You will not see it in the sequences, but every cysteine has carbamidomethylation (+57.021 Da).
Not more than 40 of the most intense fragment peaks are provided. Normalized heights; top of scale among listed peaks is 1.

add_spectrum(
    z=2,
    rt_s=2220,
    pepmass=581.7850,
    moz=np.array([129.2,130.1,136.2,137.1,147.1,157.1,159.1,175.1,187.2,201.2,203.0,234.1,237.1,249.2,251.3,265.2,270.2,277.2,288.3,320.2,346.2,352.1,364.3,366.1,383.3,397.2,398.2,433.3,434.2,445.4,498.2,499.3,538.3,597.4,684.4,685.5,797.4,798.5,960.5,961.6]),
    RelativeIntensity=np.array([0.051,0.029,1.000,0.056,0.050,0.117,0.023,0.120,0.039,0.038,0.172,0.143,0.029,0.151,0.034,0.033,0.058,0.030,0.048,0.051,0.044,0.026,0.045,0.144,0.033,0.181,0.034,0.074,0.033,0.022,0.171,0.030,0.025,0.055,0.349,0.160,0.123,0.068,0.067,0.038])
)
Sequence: SDYISVTYSK 0.99
Formula: C52H79N11O19; Calculated mass: 1161.5554 Da; Precursor mass error: +0.1 ppm; Matched intensity: 74%; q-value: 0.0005; Neutral mass: 1161.555 Da; Residues whose order the peaks leave open: S1-D2
Marked peaks:
136.2,Imm-Y
684.4,y6
397.2,y3
203.0,b2
498.2,y4
685.5,y6 M+1
366.1,b3
234.1,y2
797.4,y7
175.1,a2
798.5,y7 M+1
960.5,y8
597.4,y5
129.2,y1-H2O
147.1,y1
961.6,y8 M+1
398.2,y3 M+1
499.3,y4 M+1

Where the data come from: The sample comes from Flavobacterium sp. 316. Sample details: strain: DSM2064 (UW101); treatment: phosphate replete; dose: 1.4 mM KH2PO4; medium: Minimal A medium with glucose. Digestion was done with trypsin. MS/MS acquired on Orbitrap Fusion ETD. Expect fragment mass errors of up to 0.5 m/z.